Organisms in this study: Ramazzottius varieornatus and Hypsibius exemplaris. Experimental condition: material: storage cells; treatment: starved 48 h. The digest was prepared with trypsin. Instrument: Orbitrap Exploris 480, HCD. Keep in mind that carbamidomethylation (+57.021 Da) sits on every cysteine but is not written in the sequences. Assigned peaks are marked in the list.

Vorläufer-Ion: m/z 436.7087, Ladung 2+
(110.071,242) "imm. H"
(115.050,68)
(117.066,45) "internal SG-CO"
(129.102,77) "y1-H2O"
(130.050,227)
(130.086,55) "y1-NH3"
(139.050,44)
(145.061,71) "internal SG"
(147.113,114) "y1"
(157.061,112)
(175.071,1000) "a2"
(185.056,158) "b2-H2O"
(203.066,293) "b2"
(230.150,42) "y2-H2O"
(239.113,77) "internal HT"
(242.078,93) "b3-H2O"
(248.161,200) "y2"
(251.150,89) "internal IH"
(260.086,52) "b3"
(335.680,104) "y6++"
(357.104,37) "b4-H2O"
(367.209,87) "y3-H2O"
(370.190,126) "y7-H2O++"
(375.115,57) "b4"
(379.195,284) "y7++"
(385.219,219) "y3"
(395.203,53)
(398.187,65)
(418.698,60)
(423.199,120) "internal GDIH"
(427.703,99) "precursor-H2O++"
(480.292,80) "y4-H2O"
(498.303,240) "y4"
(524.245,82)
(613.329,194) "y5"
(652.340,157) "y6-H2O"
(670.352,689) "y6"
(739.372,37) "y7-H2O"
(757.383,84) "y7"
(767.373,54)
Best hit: DSGDIHTK
Match confidence: 0.99
Modified residues: none; Monoisotopic mass: 871.4036 Da; Mass error: -0.8 ppm; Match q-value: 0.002; Protein: Uncharacterized protein (RvY_16112, A0A1D1VYP7); Taxon: Ramazzottius varieornatus; Neutral mass: 871.403 Da; Cleavage: one end was not made by the enzyme; Residues the ladder does not order: none